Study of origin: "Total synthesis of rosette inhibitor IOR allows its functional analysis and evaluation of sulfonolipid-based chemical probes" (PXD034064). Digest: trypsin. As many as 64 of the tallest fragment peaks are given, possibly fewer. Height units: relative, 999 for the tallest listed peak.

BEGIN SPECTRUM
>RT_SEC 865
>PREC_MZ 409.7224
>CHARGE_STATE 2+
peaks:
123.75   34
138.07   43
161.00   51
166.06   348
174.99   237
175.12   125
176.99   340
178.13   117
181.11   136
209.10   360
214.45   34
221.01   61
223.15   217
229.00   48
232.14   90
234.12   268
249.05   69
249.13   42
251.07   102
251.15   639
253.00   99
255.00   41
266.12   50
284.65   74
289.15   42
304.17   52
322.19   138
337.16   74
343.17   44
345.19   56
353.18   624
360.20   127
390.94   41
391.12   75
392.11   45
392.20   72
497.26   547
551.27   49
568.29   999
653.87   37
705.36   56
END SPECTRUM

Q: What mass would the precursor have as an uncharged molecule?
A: Using (m/z − 1.00728) × 2, the mass is 817.430 Da.

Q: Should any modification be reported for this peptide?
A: No, nothing to report.

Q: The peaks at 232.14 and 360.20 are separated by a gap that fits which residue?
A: The residue mass of glutamine (Q) is 128.06, which matches the gap of 128.06.

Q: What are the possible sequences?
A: LHAHQGR - 99%

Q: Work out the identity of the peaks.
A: 175.12 (y1) | 181.11 (internal HA-CO) | 209.10 (internal HA) | 223.15 (a2) | 232.14 (y2) | 249.13 (y4++) | 251.15 (b2) | 266.12 (internal HQ) | 284.65 (y5++) | 304.17 (b3-H2O) | 322.19 (b3) | 337.16 (internal AHQ) | 343.17 (y3-NH3) | 353.18 (y6++) | 360.20 (y3) | 497.26 (y4) | 551.27 (y5-NH3) | 568.29 (y5) | 705.36 (y6)

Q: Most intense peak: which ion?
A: The peak at m/z 568.29 is assigned to y5, which represents the last 5 residues (AHQGR), charge 1+.

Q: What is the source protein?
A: Uncharacterized protein (PTSG_12116, F2U7J6, Salpingoeca rosetta), residues 460 to 466.